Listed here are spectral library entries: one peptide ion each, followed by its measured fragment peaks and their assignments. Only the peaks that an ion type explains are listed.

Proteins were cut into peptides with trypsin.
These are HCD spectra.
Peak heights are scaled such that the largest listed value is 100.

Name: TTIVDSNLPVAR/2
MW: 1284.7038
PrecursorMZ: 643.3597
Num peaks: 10
175.11 21 a2
175.12 63 y1
185.09 43 b2-H2O
203.10 37 b2
298.18 40 b3-H2O
442.28 30 y4
756.44 45 y7
871.46 100 y8
970.53 94 y9
1083.62 35 y10
P(correct): 0.99

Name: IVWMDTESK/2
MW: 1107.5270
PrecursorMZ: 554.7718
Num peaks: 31
129.10 11 y1-H2O
130.09 4 y1-NH3
147.11 8 y1
159.09 54 immonium W
185.17 100 a2
213.16 23 b2
216.13 3 y2-H2O
217.08 3 int DT
231.10 3 int TE
234.15 25 y2
258.16 4 int VW-CO
286.16 6 int VW
290.13 9 y5^2
318.13 5 int WM
328.11 5 int DTE-H2O
345.18 8 y3-H2O
346.12 3 int DTE
348.12 3 int MDT
363.19 5 y3
399.24 3 b3
433.16 5 int WMD
440.18 13 y7-NH3^2
464.24 22 y4
534.20 4 int WMDT
561.25 4 y5-H2O
579.26 32 y5
692.29 4 y6-H2O
710.30 45 y6
878.38 5 y7-H2O
896.38 71 y7
995.45 13 y8
P(correct): 0.99

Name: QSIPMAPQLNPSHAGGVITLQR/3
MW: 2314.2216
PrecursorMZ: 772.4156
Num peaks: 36
101.07 13 a1
104.05 7 immonium M
110.07 29 immonium H
175.12 22 y1
188.10 12 a2
198.08 39 b2-H2O
199.07 8 b2-NH3
216.10 41 b2
300.14 29 int PMA
311.17 54 b3-H2O
329.18 29 b3
339.20 15 int PQL
409.21 11 b4-NH3
453.25 19 int PQLN
517.31 9 y4
525.25 7 int PMAPQ
526.30 9 y10^2
618.35 16 y12^2
630.39 8 y5
638.34 10 int PMAPQL
675.37 9 y13^2
731.91 9 y14^2
835.96 8 y16-NH3^2
843.51 37 y8
844.46 100 y16^2
879.99 28 y17^2
914.54 37 y9
945.51 9 y18^2
985.52 7 y19-NH3^2
994.03 65 y19^2
1051.60 18 y10
1138.63 11 y11
1235.69 92 y12
1349.73 30 y13
1462.82 11 y14
1687.93 8 y16
P(correct): 0.99